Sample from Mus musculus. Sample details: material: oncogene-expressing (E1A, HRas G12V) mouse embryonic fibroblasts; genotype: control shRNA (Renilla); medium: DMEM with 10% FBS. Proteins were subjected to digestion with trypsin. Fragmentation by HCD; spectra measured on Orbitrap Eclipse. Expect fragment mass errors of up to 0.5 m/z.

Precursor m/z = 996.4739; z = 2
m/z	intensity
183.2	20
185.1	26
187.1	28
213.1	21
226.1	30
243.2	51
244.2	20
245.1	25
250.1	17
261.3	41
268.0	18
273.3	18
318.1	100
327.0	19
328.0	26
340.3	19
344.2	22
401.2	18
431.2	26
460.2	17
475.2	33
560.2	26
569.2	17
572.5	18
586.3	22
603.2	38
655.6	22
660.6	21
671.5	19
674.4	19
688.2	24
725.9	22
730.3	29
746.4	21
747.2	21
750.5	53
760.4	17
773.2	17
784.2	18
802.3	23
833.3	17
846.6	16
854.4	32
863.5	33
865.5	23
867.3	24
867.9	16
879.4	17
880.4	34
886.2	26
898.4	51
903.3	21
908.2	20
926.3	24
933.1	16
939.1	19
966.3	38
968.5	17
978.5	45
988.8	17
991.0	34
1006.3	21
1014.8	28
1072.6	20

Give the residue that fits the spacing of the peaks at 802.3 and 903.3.
The match is threonine (T): gap 101.0, residue mass 101.0.

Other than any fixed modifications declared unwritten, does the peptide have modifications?
No, none.

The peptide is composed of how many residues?
A total of 17 residues.

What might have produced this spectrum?
DAMLENQTPELFQDVNK
Probability: 0.99
Could also be: nothing close

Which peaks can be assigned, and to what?
187.1 is b2, 243.2 is y2-H2O, 261.3 is y2, 318.1 is b3, 431.2 is b4, 475.2 is y4, 560.2 is b5, 586.3 is y5-NH3, 603.2 is y5, 674.4 is b6, 750.5 is y6, 802.3 is b7, 863.5 is y7, 903.3 is b8, 939.1 is y16²⁺

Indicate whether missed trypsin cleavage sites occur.
No site was missed.

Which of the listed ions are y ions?
y2, y4, y5, y6, y7 and y16.

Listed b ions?
b2, b3, b4, b5, b6, b7 and b8.